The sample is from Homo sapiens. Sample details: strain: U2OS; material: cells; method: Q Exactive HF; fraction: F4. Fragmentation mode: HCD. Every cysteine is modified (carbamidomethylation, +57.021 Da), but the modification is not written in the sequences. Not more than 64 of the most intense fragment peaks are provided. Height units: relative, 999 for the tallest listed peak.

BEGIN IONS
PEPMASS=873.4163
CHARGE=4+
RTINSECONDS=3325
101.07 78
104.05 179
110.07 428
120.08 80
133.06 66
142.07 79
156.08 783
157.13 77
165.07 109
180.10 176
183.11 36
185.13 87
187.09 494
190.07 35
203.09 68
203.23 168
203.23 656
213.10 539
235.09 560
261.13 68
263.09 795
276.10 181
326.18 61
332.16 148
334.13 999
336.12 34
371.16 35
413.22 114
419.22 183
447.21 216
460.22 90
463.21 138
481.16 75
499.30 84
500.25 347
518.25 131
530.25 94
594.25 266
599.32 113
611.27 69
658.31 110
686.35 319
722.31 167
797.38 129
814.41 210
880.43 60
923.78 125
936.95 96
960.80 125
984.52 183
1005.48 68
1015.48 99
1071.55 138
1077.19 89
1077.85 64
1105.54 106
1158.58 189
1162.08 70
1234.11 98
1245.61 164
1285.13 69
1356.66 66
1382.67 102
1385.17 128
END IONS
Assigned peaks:
y1 +H 156.08
y2 +G 213.10
y3 +L 326.18
y4 +S 413.22
y5 +S 500.25
y6 +V 599.32
y7 +S 686.35
y8 +Q 814.41
y10 +GL 984.52
y11 +S 1071.55
y12 +S 1158.58
y13 +S 1245.61
y14 +H 1382.67
y18²⁺ 936.95
y19²⁺ +H 1005.48
y21²⁺ +SL 1105.54
y22²⁺ +L 1162.08
y24²⁺ +GS 1234.11
y27²⁺ +GST 1356.66
y28²⁺ +G 1385.17
y28³⁺ 923.78
y30³⁺ +M(+15.99)Q 1015.48
b2 +MM 263.09
b3 +A 334.13
b4 +L 447.21
b5 +M(+15.99) 594.25
b6 +Q 722.31
y8-NH3 797.38
b5-CH4SO 530.25
b6-CH4SO 658.31
a2 235.09
a4 419.22
internal AL-CO 157.13
internal AL 185.13
internal MA 203.09
internal LM(+15.99) 261.13
internal M(+15.99)Q 276.10
internal ALM(+15.99) 332.16
internal ALM(+15.99)Q 460.22
internal MALM(+15.99) 463.21
imm. Q 101.07
imm. M 104.05
imm. H 110.07
imm. F 120.08
Sequence: MMALM(+15.99)QGGSTGSLSLHNTFQHSSSGLQSVSSLGH, 0.99
Mods: oxidation on M5
Precursor error: +8.2 ppm
Explained intensity: 78%
Cleavages seen: 24 of 33
Neutral mass: 3489.636 Da